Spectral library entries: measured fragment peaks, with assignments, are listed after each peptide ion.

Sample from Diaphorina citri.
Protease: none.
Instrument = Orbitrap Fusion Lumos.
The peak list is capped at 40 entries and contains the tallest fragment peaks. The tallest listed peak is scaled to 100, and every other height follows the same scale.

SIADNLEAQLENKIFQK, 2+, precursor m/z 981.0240
x:110.07 rel:26 | x:120.08 rel:27 ann:immonium F | x:129.10 rel:60 ann:y1-H2O | x:147.11 rel:22 ann:y1
x:173.13 rel:100 ann:a2 | x:200.14 rel:12 ann:int(NL-CO) | x:201.12 rel:66 ann:b2 | x:228.14 rel:16 ann:int(NL)
x:230.08 rel:25 ann:int(DN) | x:243.15 rel:13 ann:int(NK) | x:257.16 rel:18 ann:y2-H2O | x:258.14 rel:30 ann:y2-NH3
x:272.16 rel:16 ann:b3 | x:275.17 rel:20 ann:y2 | x:276.13 rel:18 ann:int(FQ) | x:301.11 rel:41 ann:int(ADN)
x:357.18 rel:16 ann:int(NLE) | x:387.20 rel:15 | x:414.20 rel:16 ann:int(IADN) | x:422.24 rel:59 ann:y3
x:456.21 rel:15 | x:466.19 rel:13 | x:483.22 rel:19 ann:b5-H2O | x:484.20 rel:29 ann:b5-NH3
x:501.23 rel:19 ann:b5 | x:535.33 rel:23 ann:y4 | x:596.31 rel:20 ann:b6-H2O | x:597.29 rel:17 ann:b6-NH3
x:614.32 rel:24 ann:b6 | x:663.42 rel:13 ann:y5 | x:777.47 rel:27 ann:y6 | x:797.46 rel:19
x:906.51 rel:23 ann:y7 | x:926.50 rel:16 | x:1019.59 rel:31 ann:y8 | x:1130.62 rel:18 ann:y9-NH3
x:1147.65 rel:18 ann:y9 | x:1201.65 rel:14 ann:y10-NH3 | x:1218.69 rel:46 ann:y10 | x:1347.73 rel:39 ann:y11
Match confidence: confident

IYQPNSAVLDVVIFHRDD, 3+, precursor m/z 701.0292
x:101.07 rel:13 ann:immonium Q | x:120.08 rel:6 ann:immonium F | x:129.10 rel:9 | x:136.08 rel:100 ann:immonium Y
x:173.13 rel:13 | x:181.10 rel:49 | x:201.12 rel:8 | x:202.08 rel:6
x:212.10 rel:21 | x:249.16 rel:20 ann:a2 | x:258.08 rel:6 | x:275.10 rel:12
x:277.15 rel:11 ann:b2 | x:292.13 rel:27 | x:299.13 rel:18 ann:int(PNS) | x:352.16 rel:10
x:370.17 rel:23 ann:int(PNSA) | x:441.24 rel:6 | x:469.24 rel:16 ann:int(PNSAV) | x:519.22 rel:6
x:542.23 rel:7 ann:y4 | x:656.27 rel:9 | x:683.26 rel:7 | x:684.18 rel:7
x:689.30 rel:13 ann:y5 | x:697.35 rel:12 | x:802.38 rel:11 ann:y6 | x:803.35 rel:16
x:848.94 rel:17 ann:y15++ | x:901.45 rel:9 ann:y7 | x:904.46 rel:9 ann:y16-NH3++ | x:905.96 rel:11
x:916.43 rel:13 | x:1000.52 rel:7 ann:y8 | x:1015.50 rel:10 | x:1114.57 rel:7
x:1115.55 rel:11 ann:y9 | x:1228.63 rel:9 ann:y10 | x:1229.61 rel:15 | x:1342.68 rel:10
Match confidence: confident

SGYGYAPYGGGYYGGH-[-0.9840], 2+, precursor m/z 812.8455
x:110.07 rel:12 ann:immonium H | x:129.10 rel:16 | x:136.08 rel:64 ann:immonium Y | x:155.09 rel:10 ann:y1
x:193.10 rel:11 ann:int(GY-CO) | x:221.09 rel:17 ann:int(GY) | x:233.13 rel:11 | x:263.10 rel:14
x:269.13 rel:12 ann:y3 | x:308.12 rel:10 ann:b3 | x:311.14 rel:7 | x:334.14 rel:10
x:339.13 rel:8 | x:347.13 rel:14 ann:b4-H2O | x:365.14 rel:16 ann:b4 | x:391.16 rel:14
x:410.17 rel:9 | x:426.17 rel:12 | x:432.20 rel:20 ann:y4 | x:482.20 rel:8
x:483.19 rel:10 | x:500.21 rel:17 ann:a5 | x:510.20 rel:7 ann:b5-H2O | x:513.72 rel:13 ann:y10++
x:528.21 rel:8 ann:b5 | x:553.24 rel:8 | x:554.23 rel:7 | x:567.26 rel:7
x:571.25 rel:11 ann:a6 | x:581.23 rel:13 ann:b6-H2O | x:595.25 rel:12 ann:y5 | x:599.25 rel:6 ann:b6
x:709.30 rel:10 ann:y7 | x:750.53 rel:9 | x:766.32 rel:28 ann:y8 | x:929.39 rel:15 ann:y9
x:981.42 rel:10 | x:1009.42 rel:25 | x:1026.44 rel:100 ann:y10 | x:1097.48 rel:22 ann:y11
Match confidence: confident

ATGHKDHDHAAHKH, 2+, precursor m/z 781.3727
x:110.07 rel:27 ann:immonium H | x:129.10 rel:5 | x:156.08 rel:86 ann:y1 | x:175.12 rel:15
x:178.23 rel:10 | x:204.09 rel:16 | x:266.16 rel:25 ann:y2-H2O | x:284.17 rel:15 ann:y2
x:339.18 rel:16 ann:a4 | x:367.17 rel:16 ann:b4 | x:384.19 rel:61 | x:401.21 rel:15
x:402.22 rel:19 | x:421.24 rel:11 ann:y3 | x:495.27 rel:14 ann:b5 | x:545.29 rel:7
x:587.26 rel:14 | x:610.29 rel:18 ann:b6 | x:625.80 rel:6 | x:630.78 rel:6 ann:b12-H2O++
x:639.79 rel:22 ann:b12++ | x:694.83 rel:24 ann:b13-H2O++ | x:695.82 rel:6 | x:700.36 rel:24 ann:y6
x:703.84 rel:100 ann:b13++ | x:712.84 rel:16 | x:763.36 rel:25 | x:772.36 rel:38 ann:precursor-H2O++
x:797.39 rel:7 ann:y7-H2O | x:815.39 rel:7 ann:y7 | x:862.38 rel:22 ann:b8 | x:912.39 rel:16
x:952.44 rel:14 ann:y8 | x:999.42 rel:13 ann:b9 | x:1067.47 rel:12 ann:y9 | x:1141.50 rel:16 ann:b11
x:1195.56 rel:6 ann:y10 | x:1278.56 rel:18 ann:b12 | x:1406.65 rel:13 ann:b13 | x:1407.68 rel:6
Match confidence: confident